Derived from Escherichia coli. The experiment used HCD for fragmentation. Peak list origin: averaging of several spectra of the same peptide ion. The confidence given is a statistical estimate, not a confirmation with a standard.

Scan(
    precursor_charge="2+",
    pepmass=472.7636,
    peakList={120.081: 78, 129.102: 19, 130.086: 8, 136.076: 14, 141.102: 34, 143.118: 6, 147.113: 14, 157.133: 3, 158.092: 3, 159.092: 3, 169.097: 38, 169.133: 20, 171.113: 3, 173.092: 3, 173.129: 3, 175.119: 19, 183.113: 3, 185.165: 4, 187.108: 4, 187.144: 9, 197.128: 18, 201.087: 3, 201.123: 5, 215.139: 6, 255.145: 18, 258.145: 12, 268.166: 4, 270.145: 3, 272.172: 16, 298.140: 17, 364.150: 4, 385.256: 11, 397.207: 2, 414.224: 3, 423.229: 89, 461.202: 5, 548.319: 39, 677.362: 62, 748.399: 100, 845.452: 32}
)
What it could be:
* VPAEYLPR, probability 99%
Mods: none
Formula: C44H69N11O12
Theoretical neutral mass: 943.5127 Da
From protein: Inducible ornithine decarboxylase (speF, P24169)
Residues whose order the peaks leave open: none
Matched peaks: y1 (175.12), y2 (272.17), y3 (385.26), y4 (548.32), y5 (677.36), y6 (748.40), y7 (845.45), y7(2+) (423.23), b2 (197.13), b3 (268.17), b4 (397.21), y1-NH3 (158.09), y2-NH3 (255.15), y7-H2O(2+) (414.22), a2 (169.13), int(PA-CO) (141.10), int(PA) (169.10), int(AE-CO) (173.09), int(AE) (201.09), int(PAE) (298.14), int(AEY) (364.15), int(PAEY) (461.20), Y immonium (136.08)